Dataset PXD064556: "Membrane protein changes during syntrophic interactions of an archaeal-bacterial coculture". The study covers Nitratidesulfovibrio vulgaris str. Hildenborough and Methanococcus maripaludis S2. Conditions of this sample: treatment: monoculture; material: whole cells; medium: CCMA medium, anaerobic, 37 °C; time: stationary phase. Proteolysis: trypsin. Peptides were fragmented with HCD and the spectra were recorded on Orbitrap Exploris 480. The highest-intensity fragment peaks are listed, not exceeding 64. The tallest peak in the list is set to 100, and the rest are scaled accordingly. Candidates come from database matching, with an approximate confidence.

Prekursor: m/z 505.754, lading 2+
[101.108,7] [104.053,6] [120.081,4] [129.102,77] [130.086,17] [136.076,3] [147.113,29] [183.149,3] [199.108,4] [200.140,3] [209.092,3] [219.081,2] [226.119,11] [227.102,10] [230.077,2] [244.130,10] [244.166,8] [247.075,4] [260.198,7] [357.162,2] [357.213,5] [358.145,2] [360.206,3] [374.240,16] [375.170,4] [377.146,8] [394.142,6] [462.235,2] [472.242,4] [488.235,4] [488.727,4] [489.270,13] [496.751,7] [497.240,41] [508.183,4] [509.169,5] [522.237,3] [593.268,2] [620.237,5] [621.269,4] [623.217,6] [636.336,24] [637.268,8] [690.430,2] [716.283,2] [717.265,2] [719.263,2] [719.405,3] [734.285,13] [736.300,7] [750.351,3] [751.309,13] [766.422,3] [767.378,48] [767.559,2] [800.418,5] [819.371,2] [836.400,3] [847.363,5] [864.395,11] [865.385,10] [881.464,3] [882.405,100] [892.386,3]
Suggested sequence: KDMFDNLK - 99%
PTMs: none
Chemical formula: C44H71N11O14S
Share of listed intensity explained: 86%
Cleavages seen: 7 of 7
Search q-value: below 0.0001
Protein match: Conserved hypothetical archaeal protein (MMP1646, Q6LWR1)
Organism: Methanococcus maripaludis
Residues whose order the peaks leave open: none
Marked peaks: a(1) at 101.108; M immonium at 104.053; F immonium at 120.081; y(1)-H2O at 129.102; y(1)-NH3 at 130.086; y(1) at 147.113; DM-CO internal at 219.081; b(2)-H2O at 226.119; b(2)-NH3 at 227.102; DN internal at 230.077; b(2) at 244.130; DM internal at 247.075; y(2) at 260.198; b(3)-H2O at 357.162; y(3)-NH3 at 357.213; b(3)-NH3 at 358.145; y(3) at 374.240; b(3) at 375.170; FDN internal at 377.146; DMF internal at 394.142; y(4)-NH3 at 472.242; y(4) at 489.270; p-H2O 2+ at 496.751; p-NH3 2+ at 497.240; DMFD internal at 509.169; b(4) at 522.237; b(5)-NH3 at 620.237; y(5) at 636.336; b(5) at 637.268; b(6)-NH3 at 734.285; y(6)-NH3 at 750.351; b(6) at 751.309; y(6) at 767.378; a(7) at 836.400; b(7)-NH3 at 847.363; b(7) at 864.395; y(7)-NH3 at 865.385; y(7) at 882.405